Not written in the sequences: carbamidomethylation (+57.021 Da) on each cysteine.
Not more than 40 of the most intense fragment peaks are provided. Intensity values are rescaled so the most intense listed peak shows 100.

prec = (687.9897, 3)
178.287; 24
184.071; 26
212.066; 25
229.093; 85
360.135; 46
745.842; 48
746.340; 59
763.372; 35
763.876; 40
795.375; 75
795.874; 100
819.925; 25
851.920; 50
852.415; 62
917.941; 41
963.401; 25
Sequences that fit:
1) NNMIVVQGDKHQM[Oxidation]MSEGK, 0.45
2) NNMIVVQGDKHQMM[Oxidation]SEGK, 0.45
Protein match: Titin (Ttn, A2ASS6)
Residues: 14736-14753
Species: Mus musculus
Ions assigned under the best match:
y8 963.401
y13++ 745.842
y14++ 795.375
y15++ 851.920
b2 229.093
b3 360.135
y14-CH4SO++ 763.372
b2-NH3 212.066
y13++ 13C 746.340
y14-CH4SO++ 13C 763.876
y14++ 13C 795.874
y15++ 13C 852.415

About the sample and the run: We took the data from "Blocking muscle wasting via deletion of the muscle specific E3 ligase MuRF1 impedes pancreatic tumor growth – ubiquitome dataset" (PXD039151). Sample from Mus musculus. Recorded for this sample: material: tibialis anterior muscle (pooled); extract: diGly (K-ε-GG) ubiquitin remnant peptide enrichment. Digestion was done with trypsin. How were the spectra acquired? On Orbitrap Fusion Lumos, using HCD.